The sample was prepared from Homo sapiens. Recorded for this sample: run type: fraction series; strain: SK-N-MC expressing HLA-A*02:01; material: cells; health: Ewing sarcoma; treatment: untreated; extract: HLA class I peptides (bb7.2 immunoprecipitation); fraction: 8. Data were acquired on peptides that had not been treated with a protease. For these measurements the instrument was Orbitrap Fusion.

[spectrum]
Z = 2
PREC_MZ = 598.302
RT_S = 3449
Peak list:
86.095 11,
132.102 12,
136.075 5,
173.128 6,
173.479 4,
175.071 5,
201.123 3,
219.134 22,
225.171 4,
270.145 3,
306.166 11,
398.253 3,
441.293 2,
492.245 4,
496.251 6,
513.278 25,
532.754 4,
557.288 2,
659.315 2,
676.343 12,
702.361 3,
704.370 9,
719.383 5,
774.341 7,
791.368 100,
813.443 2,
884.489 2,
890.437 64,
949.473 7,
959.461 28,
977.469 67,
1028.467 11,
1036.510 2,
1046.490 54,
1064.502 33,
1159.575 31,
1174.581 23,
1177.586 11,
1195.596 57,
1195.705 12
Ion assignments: 132.102 = y1 +I; 219.134 = y2 +S; 306.166 = y3 +S; 398.253 = b3 +RLQ; 513.278 = b4 +D; 676.343 = b5 +Y; 791.368 = b6 +D; 890.437 = b7 +V; 977.469 = b8 +S; 1064.502 = b9 +S; 532.754 = b9(2+); 201.123 = y2-H2O; 496.251 = b4-NH3; 659.315 = b5-NH3; 774.341 = b6-NH3; 959.461 = b8-H2O; 1046.490 = b9-H2O; 949.473 = a8; 1036.510 = a9; 1195.596 = parent; 175.071 = internal SS; 86.095 = imm. L/I; 136.075 = imm. Y
Possible sequences:
1. RLQDYDVSSI	99%
Elemental formula: C51H82N14O19; Theoretical neutral mass: 1194.5881 Da; Matched intensity: 80%; Bond coverage: 7 of 9; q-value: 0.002; From protein: Meiosis regulator and mRNA stability factor 1 (MARF1, Q9Y4F3); Protein positions: 1373-1382; Taxon: Homo sapiens